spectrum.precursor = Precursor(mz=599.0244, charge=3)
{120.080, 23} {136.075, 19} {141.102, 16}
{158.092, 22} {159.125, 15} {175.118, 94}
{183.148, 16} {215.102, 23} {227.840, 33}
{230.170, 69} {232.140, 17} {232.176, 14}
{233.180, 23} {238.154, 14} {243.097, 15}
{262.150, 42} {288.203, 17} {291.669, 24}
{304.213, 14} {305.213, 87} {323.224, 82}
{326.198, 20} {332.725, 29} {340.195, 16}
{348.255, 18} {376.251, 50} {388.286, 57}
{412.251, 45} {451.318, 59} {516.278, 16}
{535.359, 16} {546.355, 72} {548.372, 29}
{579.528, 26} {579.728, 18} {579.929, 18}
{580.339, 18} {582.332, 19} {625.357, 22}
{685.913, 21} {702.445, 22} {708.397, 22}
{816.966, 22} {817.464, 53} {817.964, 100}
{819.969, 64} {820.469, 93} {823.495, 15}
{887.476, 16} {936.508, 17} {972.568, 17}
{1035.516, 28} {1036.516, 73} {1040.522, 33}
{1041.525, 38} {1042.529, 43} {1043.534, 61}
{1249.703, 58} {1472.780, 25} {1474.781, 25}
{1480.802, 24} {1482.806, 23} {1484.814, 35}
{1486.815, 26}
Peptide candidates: {"[Acetyl]-AK[TMTpro]PLTDSEK[TMTpro]R": "highly likely"}
Mods: acetylation on the N-terminus, a TMTpro tag on K2 and a TMTpro tag on K9 | Monoisotopic mass: 1794.0496 Da | Mass error: +1.0 ppm | Share of listed intensity explained: 21% | Bonds covered: 4 of 9 | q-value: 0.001 | Organism: Homo sapiens | Residues the ladder does not order: A1-K2, P3-D6, S7-E8
Peak labels: 175.118 -> y1 +R | 304.213 -> y2++ +K[TMTpro] | 823.495 -> y4 +SE | 412.251 -> y4++ | 1249.703 -> y8 | 625.357 -> y8++ | 546.355 -> b2 +[Acetyl]-AK[TMTpro] | 972.568 -> b6 | 158.092 -> y1-NH3 | 305.213 -> intact tag

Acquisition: The sample analysed here came from Homo sapiens. Conditions of this sample: method: TMTpro 18-plex, Orbitrap HCD MS2. Digestion enzyme: trypsin. For these spectra the fragmentation method was HCD.